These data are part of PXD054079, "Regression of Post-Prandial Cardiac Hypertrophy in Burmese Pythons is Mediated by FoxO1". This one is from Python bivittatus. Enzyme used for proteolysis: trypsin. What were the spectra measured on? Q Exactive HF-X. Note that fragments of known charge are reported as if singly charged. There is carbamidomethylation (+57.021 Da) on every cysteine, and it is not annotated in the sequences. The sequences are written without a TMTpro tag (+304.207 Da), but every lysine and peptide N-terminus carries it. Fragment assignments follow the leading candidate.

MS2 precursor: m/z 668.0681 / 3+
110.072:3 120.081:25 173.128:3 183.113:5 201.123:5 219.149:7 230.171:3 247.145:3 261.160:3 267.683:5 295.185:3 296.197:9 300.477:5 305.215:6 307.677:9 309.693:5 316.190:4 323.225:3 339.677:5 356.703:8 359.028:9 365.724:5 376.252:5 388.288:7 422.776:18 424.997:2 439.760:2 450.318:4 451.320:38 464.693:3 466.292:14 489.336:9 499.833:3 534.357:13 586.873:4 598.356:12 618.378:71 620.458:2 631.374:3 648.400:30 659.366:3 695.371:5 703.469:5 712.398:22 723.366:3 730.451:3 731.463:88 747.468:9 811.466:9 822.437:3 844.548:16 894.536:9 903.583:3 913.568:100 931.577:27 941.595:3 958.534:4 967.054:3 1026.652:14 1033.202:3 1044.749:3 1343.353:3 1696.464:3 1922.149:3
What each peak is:
y1 +K 451.320
y2 +M[Oxidation] 598.356
y3 +N 712.398
y3^2 356.703
y4 +V 811.466
y5 +F 958.534
b1 +A 376.252
b2 +L 489.336
b3 +E 618.378
b4 +I 731.463
b5 +L 844.548
b6 +S 931.577
y2-CH4SO 534.357
y3-CH4SO 648.400
y3-NH3 695.371
y4-CH4SO 747.468
y5-CH4SO 894.536
b6-H2O 913.568
b7-H2O 1026.652
a4 703.469
a6 903.583
int LS-CO 173.128
int LS-H2O 183.113
int LS 201.123
int FV-CO 219.149
int FV 247.145
int LF 261.160
immonium F 120.081
tag ion 305.215
Assignment: ALEILSLFVNM[Oxidation]K
Estimated probability: 99%
Formula: C80[13C]14H158N16[15N]4O24S; Error: -0.2 ppm; Matched intensity: 77%; Bond coverage: 11 of 11; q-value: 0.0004; Protein match: Apoptotic protease-activating factor 1 (APAF1, A0A9F2N516); Species: Python bivittatus; Stretches of unproven order: none